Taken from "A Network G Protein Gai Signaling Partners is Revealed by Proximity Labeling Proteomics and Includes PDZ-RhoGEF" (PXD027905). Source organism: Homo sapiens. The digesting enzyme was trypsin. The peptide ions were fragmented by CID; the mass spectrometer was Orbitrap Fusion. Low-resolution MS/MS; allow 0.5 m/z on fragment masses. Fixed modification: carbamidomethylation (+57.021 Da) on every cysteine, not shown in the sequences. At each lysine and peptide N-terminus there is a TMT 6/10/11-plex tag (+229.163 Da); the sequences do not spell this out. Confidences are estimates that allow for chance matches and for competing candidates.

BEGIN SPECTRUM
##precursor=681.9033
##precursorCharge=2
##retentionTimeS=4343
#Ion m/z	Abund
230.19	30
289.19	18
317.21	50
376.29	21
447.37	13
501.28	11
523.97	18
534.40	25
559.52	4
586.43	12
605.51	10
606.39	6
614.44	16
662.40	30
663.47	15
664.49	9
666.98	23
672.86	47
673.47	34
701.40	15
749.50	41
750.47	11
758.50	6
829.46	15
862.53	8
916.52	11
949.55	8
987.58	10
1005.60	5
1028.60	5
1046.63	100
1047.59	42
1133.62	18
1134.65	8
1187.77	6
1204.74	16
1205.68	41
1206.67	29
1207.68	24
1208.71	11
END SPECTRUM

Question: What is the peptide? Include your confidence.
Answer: SPSLSGASAK (0.99)

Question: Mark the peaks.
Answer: 289.19 a1, 317.21 b1, 376.29 y1, 447.37 y2, 501.28 b3, 523.97 y9++, 534.40 y3, 586.43 a4, 605.51 y4, 614.44 b4, 662.40 y5, 663.47 y5 isotope, 672.86 precursor-H2O++, 701.40 b5, 749.50 y6, 750.47 y6 isotope, 758.50 b6, 829.46 b7, 862.53 y7, 916.52 b8, 949.55 y8, 987.58 b9, 1028.60 y9-H2O, 1046.63 y9, 1047.59 y9 isotope

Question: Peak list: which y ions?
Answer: y1, y2, y3, y4, y5, y6, y7, y8 and y9.

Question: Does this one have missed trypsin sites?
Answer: Count: 0.

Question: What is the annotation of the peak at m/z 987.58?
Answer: m/z 987.58, ion b9, the first 9 residues (SPSLSGASA), charge 1+.

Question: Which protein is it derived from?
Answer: Rho GTPase-activating protein 21 (ARHGAP21, Q5T5U3), residues 682 to 691.